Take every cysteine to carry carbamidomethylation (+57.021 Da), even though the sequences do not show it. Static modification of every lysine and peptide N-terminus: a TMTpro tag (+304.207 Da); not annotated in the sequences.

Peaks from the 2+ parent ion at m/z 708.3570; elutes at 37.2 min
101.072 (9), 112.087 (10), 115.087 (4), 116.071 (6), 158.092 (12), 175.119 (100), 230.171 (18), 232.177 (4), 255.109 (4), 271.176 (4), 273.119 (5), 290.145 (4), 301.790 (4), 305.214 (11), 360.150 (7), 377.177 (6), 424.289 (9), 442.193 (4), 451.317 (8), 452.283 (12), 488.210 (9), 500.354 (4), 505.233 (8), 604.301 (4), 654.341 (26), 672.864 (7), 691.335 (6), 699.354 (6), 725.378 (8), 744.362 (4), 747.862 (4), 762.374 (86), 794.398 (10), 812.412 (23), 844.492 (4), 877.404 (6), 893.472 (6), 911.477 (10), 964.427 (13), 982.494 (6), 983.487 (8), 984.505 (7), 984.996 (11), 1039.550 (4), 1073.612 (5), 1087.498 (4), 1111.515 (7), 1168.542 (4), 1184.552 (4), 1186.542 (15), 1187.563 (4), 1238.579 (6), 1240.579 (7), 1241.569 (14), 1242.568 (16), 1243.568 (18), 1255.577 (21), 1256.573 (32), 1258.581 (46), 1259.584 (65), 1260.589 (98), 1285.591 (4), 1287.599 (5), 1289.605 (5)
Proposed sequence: FSDASVQSDR
Conf.: confident
Elemental formula: C53[13C]7H95N15[15N]2O22 | Mass error: -1.3 ppm | Intensity explained: 46% | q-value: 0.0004 | Neutral mass: 1414.699 Da | Residues the ladder does not order: none
Matched peaks: 101.072 (immonium Q), 112.087 (immonium R-NH3), 158.092 (y1-NH3+), 175.119 (y1+), 273.119 (y2-NH3+), 290.145 (y2+), 305.214 (whole tag), 360.150 (y3-NH3+), 377.177 (y3+), 424.289 (a1+), 452.283 (b1+), 488.210 (y4-NH3+), 505.233 (y4+), 604.301 (y5+), 654.341 (b3+), 691.335 (y6+), 699.354 (p-H2O++), 725.378 (b4+), 744.362 (y7-H2O+), 762.374 (y7+), 794.398 (b5-H2O+), 812.412 (b5+), 877.404 (y8+), 893.472 (b6-H2O+), 911.477 (b6+), 964.427 (y9+), 1039.550 (b7+)

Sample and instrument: Sample from Arabidopsis thaliana. Conditions of this sample: material: seedlings; medium: MS solid medium. The proteins underwent trypsin digestion. Setup: Q Exactive HF, HCD.